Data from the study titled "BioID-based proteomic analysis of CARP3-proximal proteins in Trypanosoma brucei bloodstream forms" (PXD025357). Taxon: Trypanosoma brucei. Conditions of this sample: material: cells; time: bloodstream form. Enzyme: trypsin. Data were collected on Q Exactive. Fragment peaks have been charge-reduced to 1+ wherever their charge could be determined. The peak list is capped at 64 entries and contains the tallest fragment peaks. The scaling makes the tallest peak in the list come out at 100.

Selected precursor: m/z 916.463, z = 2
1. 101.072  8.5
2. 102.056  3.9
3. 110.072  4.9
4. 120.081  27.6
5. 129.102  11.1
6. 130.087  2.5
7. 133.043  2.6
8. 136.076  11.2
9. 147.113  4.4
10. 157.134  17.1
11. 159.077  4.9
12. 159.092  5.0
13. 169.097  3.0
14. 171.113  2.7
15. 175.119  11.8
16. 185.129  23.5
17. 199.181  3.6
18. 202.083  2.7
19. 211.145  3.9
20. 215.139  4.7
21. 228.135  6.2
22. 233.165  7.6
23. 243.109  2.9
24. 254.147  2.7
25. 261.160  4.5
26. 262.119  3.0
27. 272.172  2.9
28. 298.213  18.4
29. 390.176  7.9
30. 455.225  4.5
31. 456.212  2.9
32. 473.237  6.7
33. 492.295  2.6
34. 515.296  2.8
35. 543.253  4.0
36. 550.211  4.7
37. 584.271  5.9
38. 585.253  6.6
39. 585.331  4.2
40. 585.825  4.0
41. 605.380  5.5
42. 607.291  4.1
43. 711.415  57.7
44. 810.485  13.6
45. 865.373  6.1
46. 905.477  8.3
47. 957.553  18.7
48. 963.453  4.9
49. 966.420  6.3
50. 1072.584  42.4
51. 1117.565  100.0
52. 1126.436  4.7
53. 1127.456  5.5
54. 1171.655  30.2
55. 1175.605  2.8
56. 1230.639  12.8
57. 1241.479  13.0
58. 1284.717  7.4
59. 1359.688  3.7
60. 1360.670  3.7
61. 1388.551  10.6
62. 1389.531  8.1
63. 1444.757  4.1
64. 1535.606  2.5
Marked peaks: y1 +R = 175.12, y4 +FLG = 492.30, y5 +I = 605.38, y8 +NAD = 905.48, y10 +PD = 1117.57, y11 +I = 1230.64, y12 +E = 1359.69, b2 +SA = 159.08, b5 +SNL = 473.24, b5-H2O = 455.23, b5-NH3 = 456.21, b6-H2O = 584.27, b6-NH3 = 585.25, immonium E = 102.06, immonium F = 120.08
Peptide matches:
- SASNLEIPDNADIFLGR, probability 99%
Formula: C79H126N22O28 | Calculated mass: 1830.9112 Da | Explained intensity: 32% | Backbone bonds with an ion: 8 of 16 | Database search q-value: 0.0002 | Protein match: Protein kinase, putative (Tb11.01.5650, Q382D0) | Residues: 486-502 | Protein's organism: Trypanosoma brucei | Measured neutral mass: 1830.911 Da